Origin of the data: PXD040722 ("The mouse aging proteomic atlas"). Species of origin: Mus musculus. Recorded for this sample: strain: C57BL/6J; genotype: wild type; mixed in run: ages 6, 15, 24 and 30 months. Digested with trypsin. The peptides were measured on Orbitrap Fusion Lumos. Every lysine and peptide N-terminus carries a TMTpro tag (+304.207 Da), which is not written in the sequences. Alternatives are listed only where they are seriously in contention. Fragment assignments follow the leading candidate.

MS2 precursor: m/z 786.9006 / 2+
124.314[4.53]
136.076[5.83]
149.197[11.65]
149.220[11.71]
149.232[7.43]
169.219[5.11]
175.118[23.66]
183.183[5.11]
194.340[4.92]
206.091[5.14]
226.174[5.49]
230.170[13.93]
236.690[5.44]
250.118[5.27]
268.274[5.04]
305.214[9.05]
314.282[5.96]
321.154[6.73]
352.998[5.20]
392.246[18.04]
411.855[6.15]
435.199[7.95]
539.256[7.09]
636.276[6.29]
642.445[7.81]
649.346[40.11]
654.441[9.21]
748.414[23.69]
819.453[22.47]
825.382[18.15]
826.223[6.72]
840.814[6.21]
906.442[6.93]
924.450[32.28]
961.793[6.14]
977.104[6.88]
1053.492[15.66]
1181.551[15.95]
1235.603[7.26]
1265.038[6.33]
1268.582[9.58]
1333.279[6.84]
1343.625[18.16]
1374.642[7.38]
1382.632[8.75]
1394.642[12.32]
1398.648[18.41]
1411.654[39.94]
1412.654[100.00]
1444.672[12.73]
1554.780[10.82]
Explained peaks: y1 (175.118); y4 (539.256); y7 (825.382); y8 (924.450); y9 (1053.492); y10 (1181.551); b1 (392.246); b3 (649.346); b4 (748.414); b5 (819.453); y2-NH3 (321.154); y3-NH3 (435.199); y5-NH3 (636.276); y8-H2O (906.442); imm. Y (136.076); intact tag (305.214)
Candidate peptides: {"SQEVATNSNYR": "99%"}
Elemental formula: C59[13C]7H106N18[15N]2O24
Calculated mass: 1571.7864 Da
Precursor error: +0.1 ppm
Matched intensity: 39%
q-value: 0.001
Protein's organism: Mus musculus
Observed mass: 1571.787 Da
Order not shown by the fragments: T6-N7, S8-Y10